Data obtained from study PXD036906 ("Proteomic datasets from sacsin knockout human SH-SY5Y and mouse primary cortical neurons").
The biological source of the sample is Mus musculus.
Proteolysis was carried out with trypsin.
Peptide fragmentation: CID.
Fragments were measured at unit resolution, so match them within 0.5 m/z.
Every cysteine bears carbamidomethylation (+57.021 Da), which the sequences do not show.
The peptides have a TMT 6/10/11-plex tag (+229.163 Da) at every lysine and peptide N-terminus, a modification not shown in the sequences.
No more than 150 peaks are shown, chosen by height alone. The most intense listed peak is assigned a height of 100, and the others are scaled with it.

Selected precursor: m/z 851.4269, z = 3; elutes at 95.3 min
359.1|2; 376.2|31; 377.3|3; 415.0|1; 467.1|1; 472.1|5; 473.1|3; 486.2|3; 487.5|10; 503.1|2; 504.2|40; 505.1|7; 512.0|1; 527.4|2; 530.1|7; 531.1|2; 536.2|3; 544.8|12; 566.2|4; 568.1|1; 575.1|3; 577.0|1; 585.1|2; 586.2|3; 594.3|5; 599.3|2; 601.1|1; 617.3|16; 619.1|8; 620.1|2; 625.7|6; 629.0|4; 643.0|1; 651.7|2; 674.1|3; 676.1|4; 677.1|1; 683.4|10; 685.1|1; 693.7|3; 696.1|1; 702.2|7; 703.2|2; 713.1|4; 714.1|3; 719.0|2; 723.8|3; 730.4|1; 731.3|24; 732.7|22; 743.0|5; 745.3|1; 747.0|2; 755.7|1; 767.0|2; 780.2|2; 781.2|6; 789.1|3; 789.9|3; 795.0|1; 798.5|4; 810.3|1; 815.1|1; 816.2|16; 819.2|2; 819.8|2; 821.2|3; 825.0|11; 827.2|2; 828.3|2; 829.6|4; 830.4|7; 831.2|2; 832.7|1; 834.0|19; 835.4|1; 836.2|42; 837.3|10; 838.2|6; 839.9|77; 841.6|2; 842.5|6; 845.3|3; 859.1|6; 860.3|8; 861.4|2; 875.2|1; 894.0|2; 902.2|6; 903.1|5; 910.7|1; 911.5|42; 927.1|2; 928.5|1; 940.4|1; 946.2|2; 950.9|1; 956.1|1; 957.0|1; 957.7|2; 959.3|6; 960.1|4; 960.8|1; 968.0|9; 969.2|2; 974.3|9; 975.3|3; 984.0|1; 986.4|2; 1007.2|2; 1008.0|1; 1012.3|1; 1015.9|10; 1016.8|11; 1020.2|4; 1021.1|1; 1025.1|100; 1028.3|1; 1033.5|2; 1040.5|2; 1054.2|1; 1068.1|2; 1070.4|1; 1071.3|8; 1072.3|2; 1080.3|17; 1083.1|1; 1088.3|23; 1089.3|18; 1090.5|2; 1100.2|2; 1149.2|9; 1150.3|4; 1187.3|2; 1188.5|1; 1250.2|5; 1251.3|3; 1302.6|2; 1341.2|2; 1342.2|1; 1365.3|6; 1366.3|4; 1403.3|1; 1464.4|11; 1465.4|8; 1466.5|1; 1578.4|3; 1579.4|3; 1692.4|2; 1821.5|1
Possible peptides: {"ELFGCPSETDVNNENLQK": 0.99}
Modifications: only the fixed ones
Elemental formula: C103[13C]8H176N26[15N]2O38S
Monoisotopic mass: 2551.2630 Da
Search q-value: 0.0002
Neutral mass: 2551.259 Da
Order not fixed by the main ion series: E1-L2, P6-S7
Annotated peaks:
1025.1	b16²⁺
911.5	b14²⁺
836.2	b5
504.2	y2
376.2	y1
731.3	y4
1088.3	y7
732.7	b11²⁺
1089.3	y7 M+1
1080.3	b17-H2O²⁺ or b17-NH3²⁺
617.3	y3
544.8	y7²⁺
1464.4	b11
487.5	y6²⁺
837.3	b5 M+1
1015.9	b16-H2O²⁺
683.4	b10²⁺
968.0	y15²⁺ or b15²⁺
1149.2	b8
974.3	y6
619.1	b3
860.3	y5
1465.4	b11 M+1
702.2	y10²⁺
505.1	y2 M+1
1365.3	b10
625.7	b9²⁺
594.3	y8²⁺
472.1	b2
1250.2	b9
676.1	b4
1366.3	b10 M+1
1150.3	b8 M+1
1020.2	b7
1578.4	b12
1251.3	b9 M+1
486.2	y2-H2O
377.3	y1 M+1
789.9	b12²⁺
975.3	y6 M+1
1579.4	b12 M+1
651.7	y9²⁺
1302.6	y9
620.1	b3 M+1
861.4	y5 M+1
677.1	b4 M+1
1021.1	b7 M+1